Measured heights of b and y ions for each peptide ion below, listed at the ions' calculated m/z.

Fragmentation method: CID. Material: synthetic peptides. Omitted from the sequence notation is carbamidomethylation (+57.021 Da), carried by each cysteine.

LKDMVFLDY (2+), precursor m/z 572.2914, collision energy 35
[182.081] 20 [y1]
[242.186] 7 [b2]
[297.108] 54 [y2]
[357.213] 2 [b3]
[410.192] 24 [y3]
[424.241] 2 [b7(2+)]
[481.754] 27 [b8(2+)]
[488.254] 13 [b4]
[557.261] 100 [y4]
[587.322] 90 [b5]
[656.329] 13 [y5]
[734.391] 43 [b6]
[847.475] 73 [b7]
[902.396] 12 [y7]
[962.502] 51 [b8]
[1030.491] 3 [y8]

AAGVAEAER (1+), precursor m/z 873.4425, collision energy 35
[299.171] 12 [b4]
[304.162] 4 [y2]
[370.208] 10 [b5]
[375.199] 100 [y3]
[499.251] 20 [b6]
[504.241] 19 [y4]
[570.288] 31 [b7]
[575.278] 12 [y5]
[674.347] 23 [y6]
[699.331] 26 [b8]
[731.368] 84 [y7]
[802.405] 30 [y8]

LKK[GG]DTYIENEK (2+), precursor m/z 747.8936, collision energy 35
[242.186] 4 [b2]
[276.155] 2 [y2]
[390.198] 5 [y3]
[448.722] 4 [y7(2+)]
[484.324] 13 [b3]
[488.777] 2 [b7(2+)]
[506.235] 1 [y8(2+)]
[519.241] 22 [y4]
[553.298] 5 [b8(2+)]
[599.351] 18 [b4]
[610.320] 11 [b9(2+)]
[627.304] 38 [y9(2+)]
[632.325] 22 [y5]
[674.841] 14 [b10(2+)]
[691.352] 100 [y10(2+)]
[700.399] 20 [b5]
[795.388] 15 [y6]
[863.462] 15 [b6]
[896.436] 23 [y7]
[976.546] 24 [b7]
[1011.463] 33 [y8]
[1105.589] 17 [b8]
[1219.632] 4 [b9]
[1253.601] 47 [y9]
[1348.674] 8 [b10]